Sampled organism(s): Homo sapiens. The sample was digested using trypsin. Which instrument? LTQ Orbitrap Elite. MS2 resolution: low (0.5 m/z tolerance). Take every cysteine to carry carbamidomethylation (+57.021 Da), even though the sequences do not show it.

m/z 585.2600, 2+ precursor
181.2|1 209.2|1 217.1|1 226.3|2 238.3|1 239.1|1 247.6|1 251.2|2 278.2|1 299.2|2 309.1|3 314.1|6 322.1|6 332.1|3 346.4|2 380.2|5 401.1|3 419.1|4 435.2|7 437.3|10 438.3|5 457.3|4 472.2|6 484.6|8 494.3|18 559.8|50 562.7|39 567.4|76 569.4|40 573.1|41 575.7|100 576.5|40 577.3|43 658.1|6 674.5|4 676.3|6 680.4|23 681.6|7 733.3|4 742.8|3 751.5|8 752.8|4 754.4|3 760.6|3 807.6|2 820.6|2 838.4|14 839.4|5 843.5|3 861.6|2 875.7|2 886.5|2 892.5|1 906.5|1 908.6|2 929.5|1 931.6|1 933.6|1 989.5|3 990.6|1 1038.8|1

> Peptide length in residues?
The peptide has 12 residues.

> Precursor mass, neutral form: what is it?
By the relation M = (m/z − 1.00728) × 2, M is 1168.505 Da.

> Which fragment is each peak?
y1 +R(+6.02): 181.2
y2 +Q: 309.1
y3 +A: 380.2
y4 +G: 437.3
y5 +G: 494.3
y7 +DA: 680.4
y8 +A: 751.5
y9 +S: 838.4
y10 2+ +E: 484.6
b3 +DSE: 332.1
b4 +S: 419.1
b7 +ADA: 676.3
b8 +G: 733.3
b11 +GAQ: 989.5
b3-H2O: 314.1
b4-H2O: 401.1
b5-H2O: 472.2
y7 iso1: 681.6
y9 iso1: 839.4
b11 iso1: 990.6

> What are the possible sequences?
  DSESADAGGAQR(+6.02) (firm, 99%)

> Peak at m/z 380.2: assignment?
The signal at m/z 380.2 corresponds to y3, namely the last 3 residues (AQR), charge 1+.

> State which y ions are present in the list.
y1, y2, y3, y4, y5, y7, y8, y9 and y10.

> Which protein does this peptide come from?
Sorting nexin-9 (SNX9, Q9Y5X1), residues 180 to 191.